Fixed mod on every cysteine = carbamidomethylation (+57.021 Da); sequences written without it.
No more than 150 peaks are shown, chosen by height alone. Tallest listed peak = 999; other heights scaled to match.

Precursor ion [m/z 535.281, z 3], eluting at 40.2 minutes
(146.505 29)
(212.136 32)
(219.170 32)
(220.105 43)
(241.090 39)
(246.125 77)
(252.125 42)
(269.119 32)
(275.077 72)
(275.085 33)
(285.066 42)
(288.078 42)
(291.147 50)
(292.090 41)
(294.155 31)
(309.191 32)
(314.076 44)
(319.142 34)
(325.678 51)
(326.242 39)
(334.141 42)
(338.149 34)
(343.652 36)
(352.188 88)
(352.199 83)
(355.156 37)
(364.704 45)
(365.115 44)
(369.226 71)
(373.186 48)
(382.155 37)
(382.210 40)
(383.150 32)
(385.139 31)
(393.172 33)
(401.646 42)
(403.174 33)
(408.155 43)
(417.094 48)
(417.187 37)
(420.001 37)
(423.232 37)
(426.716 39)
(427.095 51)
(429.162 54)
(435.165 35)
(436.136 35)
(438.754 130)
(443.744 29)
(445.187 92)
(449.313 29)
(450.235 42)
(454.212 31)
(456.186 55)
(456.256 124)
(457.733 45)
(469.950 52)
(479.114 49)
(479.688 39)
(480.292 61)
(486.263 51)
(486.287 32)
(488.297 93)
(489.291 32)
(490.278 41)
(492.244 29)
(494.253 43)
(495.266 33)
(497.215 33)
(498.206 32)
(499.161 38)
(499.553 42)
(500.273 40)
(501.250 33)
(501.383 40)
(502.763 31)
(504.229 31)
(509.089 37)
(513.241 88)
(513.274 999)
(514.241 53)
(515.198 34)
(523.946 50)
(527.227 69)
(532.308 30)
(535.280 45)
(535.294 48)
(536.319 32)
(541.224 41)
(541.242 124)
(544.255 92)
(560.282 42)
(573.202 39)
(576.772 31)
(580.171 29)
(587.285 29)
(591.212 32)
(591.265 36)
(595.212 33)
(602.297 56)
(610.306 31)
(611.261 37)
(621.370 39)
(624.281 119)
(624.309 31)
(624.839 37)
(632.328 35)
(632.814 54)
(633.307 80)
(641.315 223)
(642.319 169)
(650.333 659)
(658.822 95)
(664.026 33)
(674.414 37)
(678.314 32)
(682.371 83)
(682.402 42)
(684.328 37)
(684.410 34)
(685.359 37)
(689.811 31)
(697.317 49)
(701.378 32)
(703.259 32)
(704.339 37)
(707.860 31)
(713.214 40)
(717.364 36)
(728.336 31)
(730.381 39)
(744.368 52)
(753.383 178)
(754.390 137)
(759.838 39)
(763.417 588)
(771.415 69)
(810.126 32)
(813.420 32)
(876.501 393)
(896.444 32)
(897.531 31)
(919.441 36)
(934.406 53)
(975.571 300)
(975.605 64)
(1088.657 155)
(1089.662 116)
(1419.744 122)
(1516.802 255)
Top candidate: SPGNCIVLLHGSPPR
Probability correct: 0.99
PTMs: only the fixed ones | Explained intensity: 44% | Bond coverage: 11 of 14 | Stretches of unproven order: G3-N4, P13-R15
Fragment ions: 275.077 int(NC), 326.242 int(IVL), 338.149 b4-H2O, 352.199 y3-NH3, 369.226 y3, 373.186 int(CIV), 382.210 y7^2+, 438.754 y8^2+, 445.187 int(GNCI), 456.256 y4, 495.266 y5-H2O, 499.161 b5-NH3, 513.274 y5, 535.280 precursor^3+, 611.261 b6-H2O, 624.839 y11^2+, 632.328 y6-H2O, 633.307 y6-NH3, 650.333 y6, 701.378 y13-H2O^2+, 728.336 b7, 763.417 y7, 876.501 y8, 975.571 y9, 1088.657 y10, 1089.662 y10 isotope, 1419.744 y13, 1516.802 y14

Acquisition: The peptides result from digestion with trypsin. Note that the instrument was timsTOF Pro.